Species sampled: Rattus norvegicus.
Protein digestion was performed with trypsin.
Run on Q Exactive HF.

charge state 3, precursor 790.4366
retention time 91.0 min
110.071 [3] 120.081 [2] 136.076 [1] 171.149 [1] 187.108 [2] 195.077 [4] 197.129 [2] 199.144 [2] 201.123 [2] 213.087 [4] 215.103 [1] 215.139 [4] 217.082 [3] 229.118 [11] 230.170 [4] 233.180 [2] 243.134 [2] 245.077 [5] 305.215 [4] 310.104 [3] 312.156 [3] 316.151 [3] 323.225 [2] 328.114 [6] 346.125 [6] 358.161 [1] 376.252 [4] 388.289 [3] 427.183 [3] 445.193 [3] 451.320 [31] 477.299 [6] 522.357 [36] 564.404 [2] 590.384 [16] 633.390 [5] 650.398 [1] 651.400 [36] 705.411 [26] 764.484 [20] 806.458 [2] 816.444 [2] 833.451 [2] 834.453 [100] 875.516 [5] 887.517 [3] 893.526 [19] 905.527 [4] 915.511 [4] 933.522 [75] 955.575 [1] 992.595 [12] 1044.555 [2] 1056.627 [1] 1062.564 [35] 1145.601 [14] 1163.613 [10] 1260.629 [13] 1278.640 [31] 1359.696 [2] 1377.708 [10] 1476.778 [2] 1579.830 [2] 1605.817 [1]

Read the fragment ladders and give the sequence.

Precursor m/z 790.4366 at 3+ works out to 2368.288 Da neutral mass.

Series: y; read from: C-terminus; start: water plus a proton (19.018):
y1 451.320: +432.302 = K(+304.21)
y2 522.357: +71.037 = A
y3 651.400: +129.043 = E
y4 764.484: +113.084 = L/I
y5 893.526: +129.042 = E
y6 992.595: +99.069 = V
Remaining mass between the last y ion and MH+: 1376.70 = a gap, left open

Series: b; read from: N-terminus; start: a proton (1.007):
b1 376.252: +375.245 = A with the terminal +304.21
b2 477.299: +101.047 = T
b3 590.384: +113.085 = L/I
b4 705.411: +115.027 = D
b5 834.453: +129.042 = E
b6 933.522: +99.069 = V
b7 1062.564: +129.042 = E
b8 1163.613: +101.049 = T
b9 1278.640: +115.027 = D
b10 1377.708: +99.068 = V
b11 1476.778: +99.070 = V
b12 1605.817: +129.039 = E

The peptide assignment is [TMTpro]-ATIDEVETDVVEIEAK[TMTpro], for which the calculated mass is 2368.287 Da. Note that the steps do not separate L from I.

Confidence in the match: 0.99
Annotation: 451.320 [y1], 522.357 [y2], 651.400 [y3], 764.484 [y4], 893.526 [y5], 992.595 [y6], 376.252 [b1], 477.299 [b2], 590.384 [b3], 705.411 [b4], 834.453 [b5], 933.522 [b6], 1062.564 [b7], 1163.613 [b8], 1278.640 [b9], 1377.708 [b10], 1476.778 [b11], 1605.817 [b12], 633.390 [y3-H2O], 875.516 [y5-H2O], 816.444 [b5-H2O], 915.511 [b6-H2O], 1044.555 [b7-H2O], 1145.601 [b8-H2O], 1260.629 [b9-H2O], 1359.696 [b10-H2O], 806.458 [a5], 905.527 [a6], 171.149 [int(VV-CO)], 187.108 [int(DV-CO)], 197.129 [int(TI-H2O)], 199.144 [int(VV)], 201.123 [int(ID-CO)], 215.103 [int(DV)], 215.139 [int(TI)], 217.082 [int(TD)], 229.118 [int(ID)], 243.134 [int(EI)], 245.077 [int(DE)], 316.151 [int(TDV)], 328.114 [int(ETD-H2O)], 346.125 [int(ETD)], 358.161 [int(IDE)], 445.193 [int(VETD)], 305.215 [whole tag]